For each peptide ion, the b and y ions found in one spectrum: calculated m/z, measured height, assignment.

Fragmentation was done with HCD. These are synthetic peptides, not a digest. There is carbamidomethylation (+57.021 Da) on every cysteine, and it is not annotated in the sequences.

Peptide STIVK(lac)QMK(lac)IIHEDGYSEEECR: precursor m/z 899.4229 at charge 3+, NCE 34
175.119 [1.00] y1
189.087 [0.26] b2
302.171 [0.52] b3
486.690 [0.12] y7^2

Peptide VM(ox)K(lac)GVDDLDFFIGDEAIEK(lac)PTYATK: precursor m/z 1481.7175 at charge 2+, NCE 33
147.113 [0.04] y1
247.111 [0.05] b2
248.160 [0.06] y2
319.198 [0.11] y3
447.227 [0.16] b3
482.261 [0.12] y4
504.249 [0.17] b4
583.309 [0.04] y5
603.317 [0.07] b5
680.361 [1.00] y6
718.344 [0.03] b6
833.371 [0.04] b7
880.477 [0.31] y7
946.455 [0.02] b8
1009.520 [0.16] y8
1061.482 [0.04] b9
1122.604 [0.09] y9
1193.641 [0.07] y10
1322.684 [0.06] y11
1437.711 [0.03] y12
1494.732 [0.22] y13
1607.816 [0.07] y14
1754.885 [0.06] y15
1901.953 [0.04] y16

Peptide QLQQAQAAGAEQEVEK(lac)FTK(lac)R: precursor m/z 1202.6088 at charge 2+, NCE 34
175.119 [0.63] y1
242.150 [0.35] b2
370.208 [0.53] b3
375.235 [0.22] y2
476.283 [0.41] y3
498.267 [0.11] b4
569.304 [0.20] b5
623.351 [0.42] y4
697.363 [0.08] b6
823.467 [0.41] y5
952.510 [0.38] y6
1051.578 [0.31] y7
1138.579 [0.06] y19^2
1180.621 [0.23] y8
1308.679 [0.44] y9
1437.722 [0.39] y10
1508.759 [0.27] y11
1565.781 [1.00] y12
1636.818 [0.83] y13
1707.855 [0.67] y14
1835.913 [0.28] y15
1906.950 [0.20] y16

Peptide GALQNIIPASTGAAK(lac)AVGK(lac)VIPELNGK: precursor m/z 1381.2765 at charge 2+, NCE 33
129.066 [0.01] b2
147.113 [0.01] y1
204.134 [0.04] y2
242.150 [0.20] b3
318.177 [0.14] y3
370.208 [0.06] b4
431.261 [0.13] y4
484.251 [0.11] b5
560.304 [0.03] y5
597.336 [0.30] b6
657.357 [1.00] y6
710.420 [0.12] b7
770.441 [0.22] y7
807.472 [0.01] b8
869.509 [0.08] y8
878.509 [0.01] b9
965.541 [0.01] b10
996.560 [0.01] b20^2
1026.570 [0.01] y20^2
1066.589 [0.01] b11
1069.625 [0.04] y9
1083.112 [0.01] y21^2
1126.647 [0.19] y10
1194.648 [0.01] b13
1225.715 [0.07] y11
1265.685 [0.02] b14
1279.713 [0.01] b25^2
1296.752 [0.09] y12
1465.801 [0.01] b15
1496.868 [0.03] y13
1536.838 [0.01] b16
1567.905 [0.03] y14
1635.906 [0.01] b17
1638.943 [0.01] y15
1695.964 [0.02] y16
1797.012 [0.01] y17
1884.044 [0.01] y18
1955.081 [0.01] y19

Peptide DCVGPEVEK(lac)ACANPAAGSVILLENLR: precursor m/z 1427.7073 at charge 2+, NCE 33
175.119 [0.20] y1
288.203 [0.07] y2
402.246 [0.17] y3
531.289 [0.29] y4
644.373 [0.21] y5
757.457 [0.28] y6
870.541 [0.23] y7
969.609 [0.09] y8
1056.641 [0.08] y9
1113.663 [0.27] y10
1184.700 [0.15] y11
1352.790 [1.00] y13
1466.833 [0.25] y14
1537.870 [0.15] y15

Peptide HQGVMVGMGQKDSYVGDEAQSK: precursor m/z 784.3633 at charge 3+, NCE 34
147.113 [0.60] y1
181.605 [1.00] y3^2
234.145 [0.63] y2
266.125 [0.61] b2
422.215 [0.37] b4
433.241 [0.31] y4
553.255 [0.21] b5
562.283 [0.32] y5
652.324 [0.36] b6
663.812 [0.22] y12^2
709.345 [0.27] b7
734.332 [0.75] y7
833.400 [0.51] y8
840.385 [0.22] b8
1025.466 [0.34] b10
1043.483 [0.26] y20^2
1083.495 [0.33] y10
1198.522 [0.60] y11
1326.617 [0.25] y12